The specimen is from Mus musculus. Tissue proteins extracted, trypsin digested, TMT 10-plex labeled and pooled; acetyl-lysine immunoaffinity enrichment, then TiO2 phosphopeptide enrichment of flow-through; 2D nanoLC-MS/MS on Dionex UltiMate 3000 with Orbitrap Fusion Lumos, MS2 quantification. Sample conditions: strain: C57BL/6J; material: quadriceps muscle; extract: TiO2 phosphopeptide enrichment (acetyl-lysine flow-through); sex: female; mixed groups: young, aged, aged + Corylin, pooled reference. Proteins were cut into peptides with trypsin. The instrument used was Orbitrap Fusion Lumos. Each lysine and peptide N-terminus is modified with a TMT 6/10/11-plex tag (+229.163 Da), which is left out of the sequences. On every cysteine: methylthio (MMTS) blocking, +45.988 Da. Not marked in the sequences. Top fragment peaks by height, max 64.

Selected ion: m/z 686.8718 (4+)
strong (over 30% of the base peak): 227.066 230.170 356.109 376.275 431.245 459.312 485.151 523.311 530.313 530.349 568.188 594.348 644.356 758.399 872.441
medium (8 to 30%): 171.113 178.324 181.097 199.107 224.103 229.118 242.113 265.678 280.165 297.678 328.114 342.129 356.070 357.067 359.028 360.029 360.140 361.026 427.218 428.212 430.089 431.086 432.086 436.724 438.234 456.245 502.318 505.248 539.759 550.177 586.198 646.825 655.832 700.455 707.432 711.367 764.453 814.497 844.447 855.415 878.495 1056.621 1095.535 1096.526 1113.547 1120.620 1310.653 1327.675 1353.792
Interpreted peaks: int. GL 171.113; int. TP-H2O 181.097; int. TP 199.107; int. PGS-H2O 224.103; int. VE 229.118; whole tag 230.170; int. PGS 242.113; y3-CH4SO^2+ 265.678; y3^2+ 297.678; y1 376.275; int. PTVE 427.218; b2 431.245; int. VELN 456.245; y2-CH4SO 459.312; a3 502.318; y2 523.311; b3 530.313; y3-CH4SO 530.349; y3 594.348; b4 644.356; y5-CH4SO 700.455; y4 707.432; b5 758.399; y5 764.453; y6-CH4SO 814.497; a6 844.447; b6-NH3 855.415; b6 872.441; y6 878.495; y8-CH4SO 1056.621; b9-H2O 1095.535; b9-NH3 1096.526; b9 1113.547; y8 1120.620; b11-NH3 1310.653; b11 1327.675; y11-CH4SO 1353.792
Candidate peptides:
- SNVNNNPGSITPTVELNGLAM(+15.99)K	0.99
Theoretical neutral mass: 2743.4580 Da
Error: +0.0 ppm
Intensity explained: 64%
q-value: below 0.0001
Protein match: Double-stranded RNA-binding protein Staufen homolog 2 (Stau2, Q8CJ67)
Protein positions: 85-106
Species: Mus musculus
Order taken from the database: S1-N2, P7-S9, I10-T11, P12-V14, E15-L16